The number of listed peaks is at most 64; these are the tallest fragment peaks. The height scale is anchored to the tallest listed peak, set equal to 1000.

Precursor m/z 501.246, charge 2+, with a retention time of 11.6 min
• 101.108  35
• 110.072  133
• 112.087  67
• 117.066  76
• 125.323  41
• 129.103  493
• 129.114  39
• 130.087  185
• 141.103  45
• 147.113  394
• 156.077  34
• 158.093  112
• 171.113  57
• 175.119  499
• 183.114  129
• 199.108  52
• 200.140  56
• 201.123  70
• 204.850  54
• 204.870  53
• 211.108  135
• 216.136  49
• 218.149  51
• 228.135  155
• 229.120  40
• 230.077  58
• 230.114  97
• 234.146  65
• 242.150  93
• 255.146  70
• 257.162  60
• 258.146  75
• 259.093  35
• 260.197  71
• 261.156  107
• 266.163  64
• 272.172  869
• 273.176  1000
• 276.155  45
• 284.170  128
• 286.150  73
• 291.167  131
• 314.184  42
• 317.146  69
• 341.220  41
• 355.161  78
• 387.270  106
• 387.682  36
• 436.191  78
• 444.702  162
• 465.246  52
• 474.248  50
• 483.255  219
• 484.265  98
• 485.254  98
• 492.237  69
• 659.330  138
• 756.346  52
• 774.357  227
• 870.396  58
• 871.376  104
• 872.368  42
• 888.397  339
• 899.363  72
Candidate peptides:
1. INDGQW[Trp->Kynurenin]HK: probable
Modifications: oxidation to kynurenine on W6 | Chemical formula: C43H64N14O14 | Monoisotopic mass: 1000.4726 Da | Bonds covered: 6 of 7 | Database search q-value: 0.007 | Protein: Laminin subunit alpha-2 (LAMA2, P24043) | Position in protein: 2842-2849 | Precursor neutral mass: 1000.477 Da
Annotation: immonium K 101.108, immonium H 110.072, y1-H2O 129.103, y1-NH3 130.087, y1 147.113, a2 200.140, b2-NH3 211.108, b2 228.135, y2-H2O 266.163, y2 284.170, y6++ 387.682, y7-NH3++ 436.191, y7++ 444.702, y3 474.248, parent-H2O++ 492.237, y5 659.330, y6-H2O 756.346, y6 774.357, y7-H2O 870.396, y7-NH3 871.376, y7 888.397

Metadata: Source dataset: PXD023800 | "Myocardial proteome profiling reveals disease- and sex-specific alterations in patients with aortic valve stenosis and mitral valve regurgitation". The sample originates from Homo sapiens. The sample: run type: pooled QC; method: Q Exactive HF-X, label-free data-dependent acquisition, unfractionated. Enzymatic digestion was performed using trypsin. MS2 fragmentation method: HCD.